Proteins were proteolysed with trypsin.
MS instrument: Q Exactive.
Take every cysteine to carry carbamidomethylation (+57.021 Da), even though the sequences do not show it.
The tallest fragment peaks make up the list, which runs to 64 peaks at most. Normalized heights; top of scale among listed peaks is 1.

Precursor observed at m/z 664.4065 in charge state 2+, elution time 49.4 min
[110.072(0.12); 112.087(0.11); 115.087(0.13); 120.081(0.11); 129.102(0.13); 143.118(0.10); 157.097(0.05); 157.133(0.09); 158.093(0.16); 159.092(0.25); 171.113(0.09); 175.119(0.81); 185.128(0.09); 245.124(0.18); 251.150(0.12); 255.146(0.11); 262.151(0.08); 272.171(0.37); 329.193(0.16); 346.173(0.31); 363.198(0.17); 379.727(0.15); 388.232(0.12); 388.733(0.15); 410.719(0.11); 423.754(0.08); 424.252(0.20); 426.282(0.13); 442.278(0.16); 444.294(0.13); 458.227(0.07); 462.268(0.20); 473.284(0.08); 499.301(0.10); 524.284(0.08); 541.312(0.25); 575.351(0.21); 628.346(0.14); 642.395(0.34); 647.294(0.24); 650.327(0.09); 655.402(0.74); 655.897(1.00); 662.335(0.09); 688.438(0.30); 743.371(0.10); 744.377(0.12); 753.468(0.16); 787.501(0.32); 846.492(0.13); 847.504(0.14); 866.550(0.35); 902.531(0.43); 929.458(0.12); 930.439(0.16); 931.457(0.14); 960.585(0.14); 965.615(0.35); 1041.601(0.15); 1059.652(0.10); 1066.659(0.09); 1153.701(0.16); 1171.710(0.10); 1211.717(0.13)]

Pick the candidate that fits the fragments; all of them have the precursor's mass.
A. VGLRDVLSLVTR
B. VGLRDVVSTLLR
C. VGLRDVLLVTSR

Answer: C
b and y ions with a match: 11 for A, 9 for B and 17 for C.

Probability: 0.99
Identified fragments:
ion	m/z
y(1)	175.12
y(2)	262.15
y(3)	363.20
y(4)	462.27
y(5)	575.35
y(6)	688.44
y(7)	787.50
y(8)	902.53
y(10)	1171.71
b(2)	157.10
b(4)	426.28
b(5)	541.31
b(7)	753.47
b(8)	866.55
b(9)	965.62
b(10)	1066.66
b(11)	1153.70
y(1)-NH3	158.09
y(2)-NH3	245.12
y(3)-NH3	346.17
y(9)-NH3	1041.60
y(11)-NH3	1211.72
b(5)-NH3	524.28
a(2)	129.10
precursor-H2O^2	655.40
precursor-NH3^2	655.90
internal GL-CO	143.12
internal GL	171.11
imm R-NH3	112.09